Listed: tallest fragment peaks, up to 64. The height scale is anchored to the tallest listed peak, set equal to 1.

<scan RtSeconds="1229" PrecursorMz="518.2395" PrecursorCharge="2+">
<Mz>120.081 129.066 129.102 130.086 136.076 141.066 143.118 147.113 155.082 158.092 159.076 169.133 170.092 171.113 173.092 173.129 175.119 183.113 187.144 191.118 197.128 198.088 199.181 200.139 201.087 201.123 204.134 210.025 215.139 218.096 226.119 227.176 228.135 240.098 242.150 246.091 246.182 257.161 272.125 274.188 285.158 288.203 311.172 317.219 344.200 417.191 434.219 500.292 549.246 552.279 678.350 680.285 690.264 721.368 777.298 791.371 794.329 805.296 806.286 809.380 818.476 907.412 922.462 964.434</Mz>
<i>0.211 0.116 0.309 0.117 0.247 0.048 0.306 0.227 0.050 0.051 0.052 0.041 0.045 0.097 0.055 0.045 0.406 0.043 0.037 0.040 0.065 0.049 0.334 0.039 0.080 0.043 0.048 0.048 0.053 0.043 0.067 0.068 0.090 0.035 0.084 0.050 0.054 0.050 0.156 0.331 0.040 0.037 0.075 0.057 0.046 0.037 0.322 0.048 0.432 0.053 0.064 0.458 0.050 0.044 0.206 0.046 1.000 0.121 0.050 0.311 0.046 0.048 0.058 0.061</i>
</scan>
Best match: AGINMDC(+57.02)VR (confident, 99%)
PTMs: carbamidomethylation on C7 | Chemical formula: C40H70N14O14S2 | Theoretical neutral mass: 1034.4637 Da | Share of listed intensity explained: 53% | Bond coverage: 8 of 8 | Measured neutral mass: 1034.464 Da
Assigned peaks:
y1	175.119
y2	274.188
y3	434.219
y4	549.246
y5	680.285
y6	794.329
y7	907.412
y8	964.434
b2	129.066
b3	242.150
y1-NH3	158.092
y2-NH3	257.161
y3-NH3	417.191
y6-NH3	777.298
internal-GI-CO	143.118
internal-GI	171.113
internal-IN-CO	200.139
internal-NM-CO	218.096
internal-IN	228.135
internal-NM	246.091
internal-GIN	285.158

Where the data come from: Peptides were produced with trypsin as the protease. MS/MS on Q Exactive HF, fragmentation by HCD.